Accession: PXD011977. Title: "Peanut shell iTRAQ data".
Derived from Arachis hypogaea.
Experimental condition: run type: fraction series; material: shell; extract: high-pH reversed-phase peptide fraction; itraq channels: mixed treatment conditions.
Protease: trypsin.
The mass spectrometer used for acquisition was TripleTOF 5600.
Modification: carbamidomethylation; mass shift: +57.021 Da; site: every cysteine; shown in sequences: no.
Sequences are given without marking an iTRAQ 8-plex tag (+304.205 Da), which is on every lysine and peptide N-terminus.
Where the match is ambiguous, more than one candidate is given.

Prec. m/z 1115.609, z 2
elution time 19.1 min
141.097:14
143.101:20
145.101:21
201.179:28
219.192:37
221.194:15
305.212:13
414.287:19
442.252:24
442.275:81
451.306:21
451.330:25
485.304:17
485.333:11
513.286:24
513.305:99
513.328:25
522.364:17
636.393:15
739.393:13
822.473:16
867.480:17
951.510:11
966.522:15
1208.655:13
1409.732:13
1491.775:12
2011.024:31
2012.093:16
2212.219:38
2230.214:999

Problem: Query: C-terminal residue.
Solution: That is lysine (K).

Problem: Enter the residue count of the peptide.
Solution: 15 residues.

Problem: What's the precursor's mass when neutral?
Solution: It comes to 2229.203 Da, via (m/z − 1.00728) × 2.

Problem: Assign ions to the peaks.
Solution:
| m/z | ion |
|---|---|
| 522.364 | y(2) |
| 636.393 | y(3) |
| 822.473 | y(4) |
| 951.510 | y(5) |
| 1491.775 | y(11) |
| 442.275 | b(1) |
| 513.305 | b(2) |
| 739.393 | b(4) |
| 867.480 | b(6) |
| 966.522 | b(7) |
| 1208.655 | b(9) |
| 485.304 | a(2) |
| 305.212 | cleaved tag |

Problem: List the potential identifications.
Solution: HAPEGAVLEAEWNAK, confident, 99%

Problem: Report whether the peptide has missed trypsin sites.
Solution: No missed cleavages.

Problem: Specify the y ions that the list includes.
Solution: y2, y3, y4, y5 and y11.

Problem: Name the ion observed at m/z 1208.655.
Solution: The signal at m/z 1208.655 corresponds to b(9), namely the first 9 residues (HAPEGAVLE), charge 1+.

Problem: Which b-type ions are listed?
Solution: b1, b2, b4, b6, b7 and b9.